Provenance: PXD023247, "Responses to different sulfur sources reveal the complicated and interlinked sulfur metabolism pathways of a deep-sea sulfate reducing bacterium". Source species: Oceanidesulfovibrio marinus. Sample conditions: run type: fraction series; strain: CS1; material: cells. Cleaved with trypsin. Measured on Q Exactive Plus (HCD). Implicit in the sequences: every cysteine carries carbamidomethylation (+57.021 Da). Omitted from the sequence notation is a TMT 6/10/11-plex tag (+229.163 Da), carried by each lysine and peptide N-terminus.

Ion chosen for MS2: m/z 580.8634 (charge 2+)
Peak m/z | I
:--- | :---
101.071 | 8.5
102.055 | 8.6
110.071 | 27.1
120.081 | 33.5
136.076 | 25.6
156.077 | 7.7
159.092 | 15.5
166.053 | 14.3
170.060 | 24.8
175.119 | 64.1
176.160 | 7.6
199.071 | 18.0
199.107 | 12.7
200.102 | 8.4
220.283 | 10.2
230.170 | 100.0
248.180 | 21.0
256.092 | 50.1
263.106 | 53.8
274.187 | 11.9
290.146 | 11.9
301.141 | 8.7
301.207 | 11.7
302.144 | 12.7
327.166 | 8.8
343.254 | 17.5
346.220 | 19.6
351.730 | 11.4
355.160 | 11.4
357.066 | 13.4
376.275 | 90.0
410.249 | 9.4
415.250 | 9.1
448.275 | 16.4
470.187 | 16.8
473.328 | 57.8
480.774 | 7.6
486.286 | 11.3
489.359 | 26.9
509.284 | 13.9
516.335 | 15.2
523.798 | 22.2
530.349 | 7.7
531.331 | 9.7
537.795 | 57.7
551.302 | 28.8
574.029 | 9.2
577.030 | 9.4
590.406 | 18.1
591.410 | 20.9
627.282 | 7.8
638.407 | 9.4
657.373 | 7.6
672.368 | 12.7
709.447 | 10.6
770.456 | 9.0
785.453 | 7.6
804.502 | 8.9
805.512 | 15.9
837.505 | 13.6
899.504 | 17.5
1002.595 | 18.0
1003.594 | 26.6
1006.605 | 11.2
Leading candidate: GGAAWIK
Probability: 0.90
Competing matches: none found
Formula: C49[13C]8H91N11[15N]2O12 | Theoretical neutral mass: 1159.7119 Da | Precursor error: +0.3 ppm | Neutral mass: 1159.712 Da | Order taken from the database: G1-A3
What each peak is: 159.092 [W immonium]; 230.170 [intact tag]; 376.275 [y1]; 415.250 [b3]; 486.286 [b4]; 489.359 [y2]; 672.368 [b5]; 785.453 [b6]